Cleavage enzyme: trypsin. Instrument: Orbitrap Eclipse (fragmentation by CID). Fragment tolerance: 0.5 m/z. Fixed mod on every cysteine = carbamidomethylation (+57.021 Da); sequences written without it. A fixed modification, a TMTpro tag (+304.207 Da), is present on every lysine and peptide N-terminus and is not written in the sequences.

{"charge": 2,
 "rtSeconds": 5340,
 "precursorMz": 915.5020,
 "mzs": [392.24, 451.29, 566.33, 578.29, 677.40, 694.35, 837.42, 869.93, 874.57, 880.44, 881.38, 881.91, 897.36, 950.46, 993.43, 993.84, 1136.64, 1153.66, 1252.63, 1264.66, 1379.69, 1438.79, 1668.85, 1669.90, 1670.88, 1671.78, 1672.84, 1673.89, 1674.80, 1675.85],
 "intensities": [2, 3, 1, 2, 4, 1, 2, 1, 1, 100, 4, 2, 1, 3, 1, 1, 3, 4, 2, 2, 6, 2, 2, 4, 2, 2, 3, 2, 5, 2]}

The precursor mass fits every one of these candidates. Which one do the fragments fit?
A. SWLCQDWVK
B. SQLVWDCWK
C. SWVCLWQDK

C, peptide SWVCLWQDK. b and y ions matched: 6 for A, 4 for B and 16 for C.

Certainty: 90%
Peak assignments: y1 +K (451.29), y2 +D (566.33), y3 +Q (694.35), y4 +W (880.44), y6 +CL (1153.66), y8 +WV (1438.79), b1 +S (392.24), b2 +W (578.29), b4 +VC (837.42), b5 +L (950.46), b7 +WQ (1264.66), b8 +D (1379.69), y4 isotope (881.38)